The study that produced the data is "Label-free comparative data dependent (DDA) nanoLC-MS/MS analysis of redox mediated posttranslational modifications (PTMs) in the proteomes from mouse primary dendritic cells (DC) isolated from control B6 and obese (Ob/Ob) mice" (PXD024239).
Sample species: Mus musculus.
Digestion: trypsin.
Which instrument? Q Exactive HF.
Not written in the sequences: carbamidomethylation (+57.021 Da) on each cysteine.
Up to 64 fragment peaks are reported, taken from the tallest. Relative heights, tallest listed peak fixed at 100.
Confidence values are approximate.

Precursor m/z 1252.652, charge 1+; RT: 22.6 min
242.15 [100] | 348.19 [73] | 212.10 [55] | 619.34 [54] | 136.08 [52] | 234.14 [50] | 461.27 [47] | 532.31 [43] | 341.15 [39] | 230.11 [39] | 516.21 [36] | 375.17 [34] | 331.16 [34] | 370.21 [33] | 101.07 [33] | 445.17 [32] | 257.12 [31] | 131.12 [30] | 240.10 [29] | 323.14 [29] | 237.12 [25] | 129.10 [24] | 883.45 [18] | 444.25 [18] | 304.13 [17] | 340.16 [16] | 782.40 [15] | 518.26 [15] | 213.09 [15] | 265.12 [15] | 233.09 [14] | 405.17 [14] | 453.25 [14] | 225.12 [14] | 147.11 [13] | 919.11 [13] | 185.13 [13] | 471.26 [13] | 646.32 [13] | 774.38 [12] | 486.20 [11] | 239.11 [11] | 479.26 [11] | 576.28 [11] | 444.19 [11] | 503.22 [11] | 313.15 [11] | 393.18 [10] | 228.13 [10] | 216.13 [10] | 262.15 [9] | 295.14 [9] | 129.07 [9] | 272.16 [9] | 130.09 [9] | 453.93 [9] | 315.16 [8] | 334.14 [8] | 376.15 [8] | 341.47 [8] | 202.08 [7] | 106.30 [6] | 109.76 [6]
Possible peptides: {"LQQTYSALNSK": "99%"}
Modifications: none
Chemical formula: C54H89N15O19
Monoisotopic mass: 1251.6459 Da
Share of listed intensity explained: 47%
Bonds covered: 9 of 10
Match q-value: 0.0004
Taxon: Mus musculus
Order taken from the database: L1-Q2
What each peak is: 147.11 [y1] | 234.14 [y2] | 348.19 [y3] | 461.27 [y4] | 532.31 [y5] | 619.34 [y6] | 782.40 [y7] | 883.45 [y8] | 242.15 [b2] | 370.21 [b3] | 471.26 [b4] | 129.10 [y1-18] | 216.13 [y2-18] | 774.38 [b7-18] | 272.16 [int. SAL] | 315.16 [int. LNS] | 375.17 [int. QTY-18] | 393.18 [int. QTY] | 101.07 [immonium Q] | 136.08 [immonium Y]